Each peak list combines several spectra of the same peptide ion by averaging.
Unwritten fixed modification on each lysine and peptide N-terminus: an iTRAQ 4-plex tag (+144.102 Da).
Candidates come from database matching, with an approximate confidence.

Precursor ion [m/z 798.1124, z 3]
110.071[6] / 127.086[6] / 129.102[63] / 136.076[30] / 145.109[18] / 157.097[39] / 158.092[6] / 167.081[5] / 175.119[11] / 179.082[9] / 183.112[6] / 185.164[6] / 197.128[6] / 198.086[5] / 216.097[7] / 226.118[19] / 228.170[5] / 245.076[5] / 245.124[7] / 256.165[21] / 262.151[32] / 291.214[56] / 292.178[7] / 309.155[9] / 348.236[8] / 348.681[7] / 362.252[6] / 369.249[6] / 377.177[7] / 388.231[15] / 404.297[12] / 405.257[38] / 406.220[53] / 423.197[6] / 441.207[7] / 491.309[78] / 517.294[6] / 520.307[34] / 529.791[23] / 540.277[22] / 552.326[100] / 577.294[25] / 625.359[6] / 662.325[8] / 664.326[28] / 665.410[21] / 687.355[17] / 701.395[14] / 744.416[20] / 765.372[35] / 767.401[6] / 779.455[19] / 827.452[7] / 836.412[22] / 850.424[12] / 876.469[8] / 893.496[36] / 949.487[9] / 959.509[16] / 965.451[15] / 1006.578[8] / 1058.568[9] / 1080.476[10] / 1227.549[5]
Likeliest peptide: FNIPQTNVLNTINNLFNK (99%)
Matched intensity: 49%; Cleavages seen: 12 of 17
Peak annotations: 145.109: intact tag; 198.086: internal-TN-H2O; 216.097: internal-TN; 226.118: internal-PQ; 291.214: y1+; 292.178: b1+; 388.231: y2-NH3+; 405.257: y2+; 406.220: b2+; 441.207: internal-PQTN; 491.309: a3+; 540.277: internal-PQTNV; 552.326: y3+; 665.410: y4+; 744.416: b5+; 779.455: y5+; 827.452: b6-H2O+; 876.469: y6-NH3+; 893.496: y6+; 959.509: b7+; 1006.578: y7+; 1058.568: b8+

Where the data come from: The sample is from Plasmodium falciparum. Acquired with HCD fragmentation.